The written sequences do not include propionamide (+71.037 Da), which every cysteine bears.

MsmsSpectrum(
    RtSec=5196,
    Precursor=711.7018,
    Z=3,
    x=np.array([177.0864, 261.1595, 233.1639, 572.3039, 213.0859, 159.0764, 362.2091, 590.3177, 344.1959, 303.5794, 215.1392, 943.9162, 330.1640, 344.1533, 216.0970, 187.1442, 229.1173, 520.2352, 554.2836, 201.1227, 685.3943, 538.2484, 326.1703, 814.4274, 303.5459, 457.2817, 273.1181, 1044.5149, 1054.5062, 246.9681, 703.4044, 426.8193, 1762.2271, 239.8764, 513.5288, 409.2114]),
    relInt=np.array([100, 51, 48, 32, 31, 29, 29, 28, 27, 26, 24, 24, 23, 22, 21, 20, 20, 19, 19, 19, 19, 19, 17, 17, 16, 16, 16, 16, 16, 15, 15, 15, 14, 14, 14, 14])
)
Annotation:
177.0864: y2
520.2352: y6
261.1595: b2
362.2091: b3
590.3177: b5
703.4044: b6
1044.5149: b9
159.0764: y2-H2O
344.1959: b3-H2O
457.2817: b4-H2O
572.3039: b5-H2O
685.3943: b6-H2O
814.4274: b7-H2O
233.1639: a2
187.1442: int(LT-CO)
201.1227: int(LS)
213.0859: int(PD)
215.1392: int(LT)
216.0970: int(SQ)
229.1173: int(ID)
273.1181: int(SQG)
326.1703: int(PDI)
330.1640: int(TID)
344.1533: int(SQGA)
Candidate: FLTIDIEPDIETLLSQGASA - 0.90
Modifications: none; Chemical formula: C95H153N21O34; Calculated monoisotopic mass: 2132.0889 Da; Error: -2.5 ppm; Protein's organism: Bos taurus; Neutral mass: 2132.084 Da

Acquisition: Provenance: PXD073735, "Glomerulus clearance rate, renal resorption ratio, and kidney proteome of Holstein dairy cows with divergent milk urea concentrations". Sample species: Bos taurus. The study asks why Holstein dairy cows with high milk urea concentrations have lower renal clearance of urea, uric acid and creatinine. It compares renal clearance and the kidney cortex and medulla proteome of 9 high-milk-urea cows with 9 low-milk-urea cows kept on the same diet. Digestion of the proteins employed trypsin. Instrument used: Q Exactive HF.